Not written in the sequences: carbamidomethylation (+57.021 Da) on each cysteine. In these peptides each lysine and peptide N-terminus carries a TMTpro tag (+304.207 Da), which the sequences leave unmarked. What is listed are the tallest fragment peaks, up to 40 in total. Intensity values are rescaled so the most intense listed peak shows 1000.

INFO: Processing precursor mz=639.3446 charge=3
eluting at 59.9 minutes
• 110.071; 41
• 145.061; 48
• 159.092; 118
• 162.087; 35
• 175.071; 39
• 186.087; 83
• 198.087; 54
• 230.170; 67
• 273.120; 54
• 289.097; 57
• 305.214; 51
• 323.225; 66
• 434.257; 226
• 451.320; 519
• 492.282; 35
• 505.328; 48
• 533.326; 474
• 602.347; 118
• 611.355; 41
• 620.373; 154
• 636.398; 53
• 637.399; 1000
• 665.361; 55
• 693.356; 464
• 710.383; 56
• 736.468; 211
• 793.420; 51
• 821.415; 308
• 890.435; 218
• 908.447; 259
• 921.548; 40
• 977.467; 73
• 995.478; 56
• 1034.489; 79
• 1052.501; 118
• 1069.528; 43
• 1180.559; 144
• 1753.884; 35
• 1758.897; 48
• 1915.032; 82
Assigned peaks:
451.320: y1
637.399: y2
736.468: y3
921.548: y5
434.257: b1
533.326: b2
693.356: b3
821.415: b4
908.447: b5
995.478: b6
1052.501: b7
1180.559: b8
620.373: y2-NH3
890.435: b5-H2O
977.467: b6-H2O
1034.489: b7-H2O
505.328: a2
665.361: a3
793.420: a4
145.061: internal SG
175.071: internal SS
186.087: internal GQ
273.120: internal SGQ
289.097: internal CQ
159.092: Imm-W
305.214: tag ion
Candidates:
1) EVCQSSGQVWK 99%
PTMs: only the fixed ones
Precursor mass error: +0.0 ppm
Share of listed intensity explained: 86%
Bonds covered: 10 of 10
Taxon: Rattus norvegicus
Observed mass: 1915.012 Da
Order not fixed by the main ion series: none

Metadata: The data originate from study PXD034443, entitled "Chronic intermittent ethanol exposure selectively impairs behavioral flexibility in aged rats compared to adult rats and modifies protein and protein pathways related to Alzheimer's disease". The biological material was derived from Rattus norvegicus. The sample: material: hippocampus; time: young adult (8 weeks old at start); tmt mix: ethanol gavage and water gavage rats; fraction: 2. Proteolytic enzyme: trypsin. Acquisition was done on Q Exactive HF.